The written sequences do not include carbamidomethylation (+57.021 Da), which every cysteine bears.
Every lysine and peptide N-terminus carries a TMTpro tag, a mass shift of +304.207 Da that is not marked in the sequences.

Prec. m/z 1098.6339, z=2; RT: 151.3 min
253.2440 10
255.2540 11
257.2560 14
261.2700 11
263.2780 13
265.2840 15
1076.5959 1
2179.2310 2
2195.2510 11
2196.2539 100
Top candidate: TIVQLENEICQIK
Confidence: 60%
Alternative assignments: anything else (confidence 40%)
Observed mass: 2195.253 Da
What each peak is: parent 2196.2539, y6-H2O 1076.5959

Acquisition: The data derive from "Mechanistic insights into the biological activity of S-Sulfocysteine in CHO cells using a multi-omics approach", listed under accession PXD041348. The biological material was derived from Cricetulus griseus. The study examines how S-sulfocysteine, a cysteine derivative used in feeds, is taken up and metabolized by antibody-producing CHO-K1 GS cells during a fed-batch process. Cells fed cysteine or S-sulfocysteine were sampled over culture days for metabolomics and TMT-based proteomics. These runs are high-pH fractions of one TMT-multiplexed day-10 proteome sample. Sample conditions: run type: fraction series; strain: CHO-K1 GS; material: cells; extract: tryptic peptides, high pH reversed-phase fraction; fraction: fraction 3. The proteins underwent trypsin digestion. The mass spectrometer was timsTOF Pro.